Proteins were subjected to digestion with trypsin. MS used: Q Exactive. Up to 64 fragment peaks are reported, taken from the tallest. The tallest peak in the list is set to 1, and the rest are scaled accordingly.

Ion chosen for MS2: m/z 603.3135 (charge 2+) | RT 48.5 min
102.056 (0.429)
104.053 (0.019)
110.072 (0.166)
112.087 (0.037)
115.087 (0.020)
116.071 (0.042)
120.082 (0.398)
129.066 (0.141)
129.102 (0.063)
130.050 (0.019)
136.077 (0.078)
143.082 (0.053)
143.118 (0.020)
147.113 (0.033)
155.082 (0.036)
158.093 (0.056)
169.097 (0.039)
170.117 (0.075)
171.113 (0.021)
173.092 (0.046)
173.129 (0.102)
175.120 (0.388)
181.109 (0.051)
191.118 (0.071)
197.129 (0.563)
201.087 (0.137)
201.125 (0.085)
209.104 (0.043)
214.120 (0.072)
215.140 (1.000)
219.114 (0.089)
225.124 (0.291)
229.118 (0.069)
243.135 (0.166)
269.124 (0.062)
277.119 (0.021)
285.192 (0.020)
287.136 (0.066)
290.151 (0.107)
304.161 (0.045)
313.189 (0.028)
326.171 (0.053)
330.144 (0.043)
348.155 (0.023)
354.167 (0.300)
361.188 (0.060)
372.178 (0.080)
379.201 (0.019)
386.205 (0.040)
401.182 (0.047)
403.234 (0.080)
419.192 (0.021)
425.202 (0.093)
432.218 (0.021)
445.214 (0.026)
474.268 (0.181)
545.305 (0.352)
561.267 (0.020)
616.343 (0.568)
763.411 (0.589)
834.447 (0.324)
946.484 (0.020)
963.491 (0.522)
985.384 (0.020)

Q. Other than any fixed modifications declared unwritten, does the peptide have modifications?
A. No, there is none to report.

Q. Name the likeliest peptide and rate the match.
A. EIEAFAAAVER, probability 99%

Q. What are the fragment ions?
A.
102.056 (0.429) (a1)
104.053 (0.019) (?)
110.072 (0.166) (?)
112.087 (0.037) (imm. R-NH3)
115.087 (0.020) (int. AA-CO)
116.071 (0.042) (?)
120.082 (0.398) (imm. F)
129.066 (0.141) (?)
129.102 (0.063) (?)
130.050 (0.019) (?)
136.077 (0.078) (?)
143.082 (0.053) (int. AA)
143.118 (0.020) (int. AV-CO)
147.113 (0.033) (?)
155.082 (0.036) (?)
158.093 (0.056) (y1-NH3)
169.097 (0.039) (?)
170.117 (0.075) (?)
171.113 (0.021) (int. AV)
173.092 (0.046) (int. EA-CO)
173.129 (0.102) (?)
175.120 (0.388) (y1)
181.109 (0.051) (?)
191.118 (0.071) (int. AF-CO)
197.129 (0.563) (?)
201.087 (0.137) (int. EA)
201.125 (0.085) (int. VE-CO)
209.104 (0.043) (?)
214.120 (0.072) (int. AAA)
215.140 (1.000) (a2)
219.114 (0.089) (int. AF)
225.124 (0.291) (b2-H2O)
229.118 (0.069) (int. VE)
243.135 (0.166) (b2)
269.124 (0.062) (?)
277.119 (0.021) (?)
285.192 (0.020) (?)
287.136 (0.066) (y2-NH3)
290.151 (0.107) (int. AFA)
304.161 (0.045) (y2)
313.189 (0.028) (int. AAAV)
326.171 (0.053) (?)
330.144 (0.043) (int. EAF-H2O)
348.155 (0.023) (int. EAF)
354.167 (0.300) (b3-H2O)
361.188 (0.060) (int. AFAA)
372.178 (0.080) (b3)
379.201 (0.019) (?)
386.205 (0.040) (y3-NH3)
401.182 (0.047) (?)
403.234 (0.080) (y3)
419.192 (0.021) (int. EAFA)
425.202 (0.093) (b4-H2O)
432.218 (0.021) (?)
445.214 (0.026) (?)
474.268 (0.181) (y4)
545.305 (0.352) (y5)
561.267 (0.020) (?)
616.343 (0.568) (y6)
763.411 (0.589) (y7)
834.447 (0.324) (y8)
946.484 (0.020) (?)
963.491 (0.522) (y9)
985.384 (0.020) (?)